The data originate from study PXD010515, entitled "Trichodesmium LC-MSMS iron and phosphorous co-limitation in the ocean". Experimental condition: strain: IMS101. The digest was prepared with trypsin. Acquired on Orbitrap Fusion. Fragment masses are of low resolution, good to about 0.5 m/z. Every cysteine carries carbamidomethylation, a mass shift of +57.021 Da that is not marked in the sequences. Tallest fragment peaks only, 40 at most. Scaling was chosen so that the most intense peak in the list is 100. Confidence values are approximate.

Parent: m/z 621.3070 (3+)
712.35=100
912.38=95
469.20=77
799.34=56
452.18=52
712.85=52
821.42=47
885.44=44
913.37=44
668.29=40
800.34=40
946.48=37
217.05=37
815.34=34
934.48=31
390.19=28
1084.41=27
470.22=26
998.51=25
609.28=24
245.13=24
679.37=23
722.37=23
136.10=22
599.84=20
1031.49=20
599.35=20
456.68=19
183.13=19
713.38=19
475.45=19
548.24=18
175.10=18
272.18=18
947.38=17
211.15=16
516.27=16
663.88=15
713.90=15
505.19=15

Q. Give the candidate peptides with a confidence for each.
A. {"PVTGNPLVGDPFYDSQR": "99%"}

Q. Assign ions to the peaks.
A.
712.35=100 unassigned
912.38=95 y7
469.20=77 b5
799.34=56 unassigned
452.18=52 b5-NH3
712.85=52 unassigned
821.42=47 unassigned
885.44=44 unassigned
913.37=44 y7 13C
668.29=40 y5
800.34=40 unassigned
946.48=37 unassigned
217.05=37 unassigned
815.34=34 y6
934.48=31 unassigned
390.19=28 y3
1084.41=27 y9
470.22=26 b5 13C
998.51=25 unassigned
609.28=24 unassigned
245.13=24 unassigned
679.37=23 b7
722.37=23 unassigned
136.10=22 Imm-Y
599.84=20 unassigned
1031.49=20 unassigned
599.35=20 unassigned
456.68=19 y7++
183.13=19 unassigned
713.38=19 unassigned
475.45=19 unassigned
548.24=18 b6-H2O
175.10=18 y1
272.18=18 unassigned
947.38=17 unassigned
211.15=16 unassigned
516.27=16 unassigned
663.88=15 unassigned
713.90=15 unassigned
505.19=15 y4

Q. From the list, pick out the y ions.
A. y1, y3, y4, y5, y6, y7 and y9.

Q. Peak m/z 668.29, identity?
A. The ion y5 accounts for m/z 668.29: the last 5 residues (YDSQR), charge 1+.